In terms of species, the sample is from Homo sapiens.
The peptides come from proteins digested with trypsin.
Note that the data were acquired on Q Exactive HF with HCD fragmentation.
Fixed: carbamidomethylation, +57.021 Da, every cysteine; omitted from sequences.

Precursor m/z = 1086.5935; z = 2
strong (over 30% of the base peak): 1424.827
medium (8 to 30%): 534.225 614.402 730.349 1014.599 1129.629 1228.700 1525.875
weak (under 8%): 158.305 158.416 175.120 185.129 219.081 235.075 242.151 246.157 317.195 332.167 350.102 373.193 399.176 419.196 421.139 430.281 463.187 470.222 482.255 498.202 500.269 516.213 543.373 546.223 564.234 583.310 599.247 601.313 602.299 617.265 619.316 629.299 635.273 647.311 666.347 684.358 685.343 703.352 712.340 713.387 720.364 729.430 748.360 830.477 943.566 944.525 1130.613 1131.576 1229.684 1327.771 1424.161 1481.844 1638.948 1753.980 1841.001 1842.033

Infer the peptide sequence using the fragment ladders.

The neutral mass of the precursor (m/z 1086.5935, 2+) is 2171.172 Da.

y series, read from the C-terminus, beginning at water plus a proton (19.018):
y1 175.120: +156.102 = R
y2 246.157: +71.037 = A
y3 317.195: +71.038 = A
y4 430.281: +113.086 = L/I
y6 614.402: +184.121 = possibly A + L/I (order not shown)
y7 729.430: +115.028 = D
y8 830.477: +101.047 = T
y9 943.566: +113.089 = L/I
y10 1014.599: +71.033 = A
y11 1129.629: +115.030 = D
y12 1228.700: +99.071 = V
y13 1327.771: +99.071 = V
y14 1424.827: +97.056 = P
y15 1525.875: +101.048 = T
y16 1638.948: +113.073 = L/I
y17 1753.980: +115.032 = D
y18 1841.001: +87.021 = S
Delta (MH+ - last y): 331.18 = an unread stretch

b series, N-terminal end first, starting from the mass of a proton (1.007):
b2 185.129: +184.122 = possibly A + L/I (order not shown)
b3 332.167: +147.038 = M(+15.99)
b4 419.196: +87.029 = S
b5 534.225: +115.029 = D
b6 647.311: +113.086 = L/I
b7 748.360: +101.049 = T

Sequence with mass gaps: <184.122>M[+15.9949]SDLTPVVDALTD<184.121>LAAR. Each L may be isoleucine.

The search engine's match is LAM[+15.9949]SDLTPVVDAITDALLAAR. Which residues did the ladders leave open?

Gap 184.122 -> LA (184.121)
Gap 184.121 -> AL (184.121)
The whole peptide comes to 2171.151 Da, against 2171.172 measured.

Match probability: 99%
Ions assigned: 175.120 y1 | 246.157 y2 | 317.195 y3 | 430.281 y4 | 614.402 y6 | 729.430 y7 | 830.477 y8 | 943.566 y9 | 1014.599 y10 | 1129.629 y11 | 1228.700 y12 | 1327.771 y13 | 1424.827 y14 | 1525.875 y15 | 1638.948 y16 | 1753.980 y17 | 1841.001 y18 | 185.129 b2 | 332.167 b3 | 419.196 b4 | 534.225 b5 | 647.311 b6 | 748.360 b7 | 516.213 b5-H2O | 583.310 b6-CH4SO | 629.299 b6-H2O | 684.358 b7-CH4SO | 730.349 b7-H2O | 619.316 a6 | 720.364 a7 | 219.081 AM[+15.9949] internal | 235.075 M[+15.9949]S internal | 350.102 M[+15.9949]SD internal | 421.139 AM[+15.9949]SD internal | 463.187 M[+15.9949]SDL internal